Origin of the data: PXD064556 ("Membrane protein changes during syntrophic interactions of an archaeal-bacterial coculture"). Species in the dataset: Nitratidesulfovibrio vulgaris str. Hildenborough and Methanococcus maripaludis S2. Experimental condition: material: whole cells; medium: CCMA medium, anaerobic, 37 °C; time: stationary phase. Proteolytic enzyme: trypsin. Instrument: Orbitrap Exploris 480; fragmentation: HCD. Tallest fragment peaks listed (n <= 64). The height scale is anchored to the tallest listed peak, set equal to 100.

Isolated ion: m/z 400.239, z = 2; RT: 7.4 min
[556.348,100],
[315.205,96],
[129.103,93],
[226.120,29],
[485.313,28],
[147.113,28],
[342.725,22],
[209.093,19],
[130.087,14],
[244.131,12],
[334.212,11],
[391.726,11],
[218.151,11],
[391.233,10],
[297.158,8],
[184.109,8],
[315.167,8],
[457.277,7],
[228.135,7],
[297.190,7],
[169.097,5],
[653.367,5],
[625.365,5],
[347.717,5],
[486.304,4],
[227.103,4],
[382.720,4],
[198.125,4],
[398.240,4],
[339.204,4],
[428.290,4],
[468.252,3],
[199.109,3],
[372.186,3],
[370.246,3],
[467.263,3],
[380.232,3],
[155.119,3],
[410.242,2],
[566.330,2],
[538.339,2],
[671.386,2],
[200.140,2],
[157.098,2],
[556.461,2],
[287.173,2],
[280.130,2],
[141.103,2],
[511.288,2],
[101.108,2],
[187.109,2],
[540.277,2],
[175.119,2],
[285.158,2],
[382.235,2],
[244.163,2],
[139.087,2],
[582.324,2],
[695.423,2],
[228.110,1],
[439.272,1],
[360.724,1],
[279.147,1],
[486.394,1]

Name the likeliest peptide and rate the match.
DKAGIPAK, very high, 99%

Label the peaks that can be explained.
147.113 [y1]; 218.151 [y2]; 315.205 [y3]; 428.290 [y4]; 485.313 [y5]; 556.348 [y6]; 342.725 [y7 2+]; 244.131 [b2]; 315.167 [b3]; 372.186 [b4]; 582.324 [b6]; 653.367 [b7]; 129.103 [y1-H2O]; 130.087 [y1-NH3]; 200.140 [y2-H2O]; 334.212 [y7-NH3 2+]; 226.120 [b2-H2O]; 227.103 [b2-NH3]; 297.158 [b3-H2O]; 467.263 [b5-H2O]; 468.252 [b5-NH3]; 287.173 [a3]; 391.233 [parent-H2O 2+]; 391.726 [parent-NH3 2+]; 141.103 [internal-PA-CO]; 169.097 [internal-PA]; 339.204 [internal-AGIP]; 370.246 [internal-KAGI]; 101.108 [Imm-K]

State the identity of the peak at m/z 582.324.
mz=582.324; ion=b6; description=the first 6 residues (DKAGIP), charge 1+

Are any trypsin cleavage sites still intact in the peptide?
Cleavage was missed after K2, for a total of 1.

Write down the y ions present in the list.
y1, y2, y3, y4, y5, y6 and y7.